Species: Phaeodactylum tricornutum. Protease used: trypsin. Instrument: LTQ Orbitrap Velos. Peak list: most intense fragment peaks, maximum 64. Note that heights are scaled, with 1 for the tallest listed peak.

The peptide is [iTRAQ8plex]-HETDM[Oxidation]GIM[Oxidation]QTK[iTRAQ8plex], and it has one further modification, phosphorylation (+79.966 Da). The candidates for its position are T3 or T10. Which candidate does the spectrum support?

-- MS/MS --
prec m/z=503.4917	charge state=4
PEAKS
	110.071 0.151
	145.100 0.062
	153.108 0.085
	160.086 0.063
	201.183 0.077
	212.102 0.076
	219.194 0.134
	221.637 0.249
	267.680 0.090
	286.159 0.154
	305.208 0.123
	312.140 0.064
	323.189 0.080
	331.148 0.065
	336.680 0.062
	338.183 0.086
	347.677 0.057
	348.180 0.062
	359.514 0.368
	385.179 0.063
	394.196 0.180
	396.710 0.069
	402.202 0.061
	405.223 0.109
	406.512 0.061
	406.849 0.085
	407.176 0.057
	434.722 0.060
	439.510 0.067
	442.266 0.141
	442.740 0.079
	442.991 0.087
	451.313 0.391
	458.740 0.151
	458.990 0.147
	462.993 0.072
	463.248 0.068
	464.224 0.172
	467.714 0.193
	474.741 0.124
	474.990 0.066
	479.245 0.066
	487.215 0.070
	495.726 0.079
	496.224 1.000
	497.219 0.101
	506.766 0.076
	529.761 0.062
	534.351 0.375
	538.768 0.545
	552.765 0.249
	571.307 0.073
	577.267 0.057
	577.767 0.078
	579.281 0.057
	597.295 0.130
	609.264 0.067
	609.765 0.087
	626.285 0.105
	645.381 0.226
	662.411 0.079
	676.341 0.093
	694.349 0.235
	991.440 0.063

Modified at T10: [iTRAQ8plex]-HETDM[Oxidation]GIM[Oxidation]QT[Phospho]K[iTRAQ8plex]. T10, not T3, is consistent with b5++ at 467.714, b6++ at 496.224 and b7++ at 552.765.

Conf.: secure, 99%
Fragment ions: 110.071 imm. H | 221.637 b1++ | 267.680 y2-H3PO4++ | 286.159 b2++ | 305.208 intact tag | 336.680 b3++ | 394.196 b4++ | 405.223 y4-H3PO4++ | 442.266 b1 | 451.313 y1 | 467.714 b5++ | 487.215 b6-H2O++ | 496.224 b6++ | 534.351 y2-H3PO4 | 552.765 b7++ | 571.307 b2 | 626.285 b8++ | 662.411 y3-H3PO4 | 991.440 b6